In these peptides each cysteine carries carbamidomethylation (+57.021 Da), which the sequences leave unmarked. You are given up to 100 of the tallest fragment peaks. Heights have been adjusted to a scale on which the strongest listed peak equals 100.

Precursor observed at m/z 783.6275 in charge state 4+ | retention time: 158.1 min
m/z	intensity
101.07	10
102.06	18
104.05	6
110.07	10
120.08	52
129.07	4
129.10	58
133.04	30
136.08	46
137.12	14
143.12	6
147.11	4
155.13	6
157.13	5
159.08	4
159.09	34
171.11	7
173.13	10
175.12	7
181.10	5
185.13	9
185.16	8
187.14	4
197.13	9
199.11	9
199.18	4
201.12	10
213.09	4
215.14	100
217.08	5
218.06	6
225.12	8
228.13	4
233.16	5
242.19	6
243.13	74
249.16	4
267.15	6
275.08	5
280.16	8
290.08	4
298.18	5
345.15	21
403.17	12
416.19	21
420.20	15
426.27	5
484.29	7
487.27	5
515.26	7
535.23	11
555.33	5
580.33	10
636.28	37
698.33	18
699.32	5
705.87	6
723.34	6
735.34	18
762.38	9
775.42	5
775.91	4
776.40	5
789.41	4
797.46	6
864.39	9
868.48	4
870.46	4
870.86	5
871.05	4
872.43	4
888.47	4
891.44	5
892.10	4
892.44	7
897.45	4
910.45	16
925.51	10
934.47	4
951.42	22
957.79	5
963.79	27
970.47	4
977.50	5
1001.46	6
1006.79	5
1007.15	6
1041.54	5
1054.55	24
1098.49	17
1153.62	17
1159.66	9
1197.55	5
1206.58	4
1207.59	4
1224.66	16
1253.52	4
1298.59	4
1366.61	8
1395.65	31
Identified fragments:
ion	m/z
y1	175.12
y3	420.20
y4	535.23
y5	636.28
y6	735.34
y7	864.39
y8	951.42
y9	1098.49
y10	1197.55
y11	1298.59
y12	1395.65
y12++	698.33
y13++	762.38
y15++	892.44
y17++	977.50
y18++	1041.54
y23+++	872.43
y24+++	891.44
y25+++	910.45
y26+++	963.79
y27+++	1006.79
b2	243.13
b3	403.17
b2-H2O	225.12
a2	215.14
int GL-CO	143.12
int SA	159.08
int GL	171.11
int TV-CO	173.13
int PT-H2O	181.10
int PT	199.11
int TV	201.12
int SE	217.08
int CG	218.06
int IK	242.19
int CGG	275.08
int PTV-H2O	280.16
int EC	290.08
int PTV	298.18
int KPTV	426.27
Imm-E	102.06
Imm-M	104.05
Imm-F	120.08
Imm-C(cam)	133.04
Best hit: LECGGSAMEDKGLFIKPTVFSEVTDNMR [very strong, 99%]
Mods: only the fixed ones
Formula: C134H215N35O45S3
Precursor error: +1.1 ppm
Matched intensity: 56%
Bonds covered: 20 of 27
Protein: Retinaldehyde dehydrogenase 3 (ALDH1A3, P47895)
Location: 379-406
Residues the ladder does not order: S6-D10, G12-L13, F14-I15, N26-M27

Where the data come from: Organism of origin: Homo sapiens. Conditions of this sample: material: prostate tissue (FFPE radical prostatectomy); extract: whole cell protein extract, SAX fractionated; method: Super-SILAC spike-in reference, Q Exactive. Proteolytic enzyme: trypsin. Peptide fragmentation: HCD.